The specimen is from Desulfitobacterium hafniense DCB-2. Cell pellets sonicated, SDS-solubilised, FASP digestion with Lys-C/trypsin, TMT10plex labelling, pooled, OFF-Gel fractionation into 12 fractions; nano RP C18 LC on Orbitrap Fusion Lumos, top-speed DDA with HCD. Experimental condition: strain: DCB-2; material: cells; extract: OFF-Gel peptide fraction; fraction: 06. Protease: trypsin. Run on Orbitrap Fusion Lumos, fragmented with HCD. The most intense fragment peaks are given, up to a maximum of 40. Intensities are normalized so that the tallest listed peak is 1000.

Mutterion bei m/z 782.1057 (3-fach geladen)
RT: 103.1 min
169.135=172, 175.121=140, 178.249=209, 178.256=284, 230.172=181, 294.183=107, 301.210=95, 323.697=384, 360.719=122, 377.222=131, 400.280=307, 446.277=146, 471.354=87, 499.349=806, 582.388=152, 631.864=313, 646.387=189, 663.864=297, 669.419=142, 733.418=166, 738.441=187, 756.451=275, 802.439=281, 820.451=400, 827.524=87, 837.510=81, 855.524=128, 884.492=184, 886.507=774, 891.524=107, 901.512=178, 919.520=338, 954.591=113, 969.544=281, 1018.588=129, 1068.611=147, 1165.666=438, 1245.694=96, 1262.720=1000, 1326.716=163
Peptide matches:
1) (tmt)-AVVM(ox)SSVVPPVM(ox)PTLESLAR (secure)
Elemental formula: C100[13C]4H179N24[15N]O31S2; Theoretical neutral mass: 2343.2745 Da; Protein match: Type III pantothenate kinase (coaX, B8FZE5); Position in protein: 59-78; Precursor neutral mass: 2343.295 Da; Stretches of unproven order: P9-M12, P13-E16, S17-A19
Peak identities: [(175.121, "y1"), (230.172, "intact tag"), (294.183, "int VPP"), (301.210, "b1"), (400.280, "b2"), (446.277, "y4"), (471.354, "a3"), (499.349, "b3"), (582.388, "b4-CH4SO"), (631.864, "y12-CH4SO++"), (646.387, "b4"), (663.864, "y12++"), (669.419, "b5-CH4SO"), (733.418, "b5"), (756.451, "b6-CH4SO"), (802.439, "b6-H2O"), (820.451, "b6"), (855.524, "b7-CH4SO"), (886.507, "y8"), (891.524, "a7"), (901.512, "b7-H2O"), (919.520, "b7"), (954.591, "b8-CH4SO"), (969.544, "y9-CH4SO"), (1018.588, "b8"), (1068.611, "y10-CH4SO"), (1165.666, "y11-CH4SO"), (1262.720, "y12-CH4SO"), (1326.716, "y12")]